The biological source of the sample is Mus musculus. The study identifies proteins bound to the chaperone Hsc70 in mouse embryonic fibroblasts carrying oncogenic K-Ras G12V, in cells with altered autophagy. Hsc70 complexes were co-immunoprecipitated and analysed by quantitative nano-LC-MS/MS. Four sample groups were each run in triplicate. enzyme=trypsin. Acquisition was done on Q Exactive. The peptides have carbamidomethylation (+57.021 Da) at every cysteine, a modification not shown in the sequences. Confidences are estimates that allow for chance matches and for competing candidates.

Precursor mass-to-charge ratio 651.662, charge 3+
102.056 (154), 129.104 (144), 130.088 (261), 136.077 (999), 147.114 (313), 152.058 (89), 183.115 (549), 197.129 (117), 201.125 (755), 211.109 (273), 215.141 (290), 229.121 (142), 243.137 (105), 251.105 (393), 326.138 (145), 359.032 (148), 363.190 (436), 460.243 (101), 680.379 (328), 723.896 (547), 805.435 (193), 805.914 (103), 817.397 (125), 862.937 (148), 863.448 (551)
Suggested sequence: EVDYSGLRVQAMQISEK - 90%
Modifications: none; Molecular formula: C83H137N23O29S; Calculated mass: 1951.9673 Da; Explained intensity: 71%; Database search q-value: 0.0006; From protein: Protein CDV3 (Cdv3, Q4VAA2); Species: Mus musculus; Order taken from the database: E1-V2, G6-I14, S15-E16
Peak annotations:
102.056 → a1
129.104 → y1-H2O
130.088 → y1-NH3
136.077 → immonium Y
147.114 → y1
201.125 → a2
211.109 → b2-H2O
229.121 → b2
251.105 → internal YS
326.138 → b3-H2O
363.190 → y3
680.379 → y12^2
723.896 → y13^2
805.435 → y14^2
862.937 → y15^2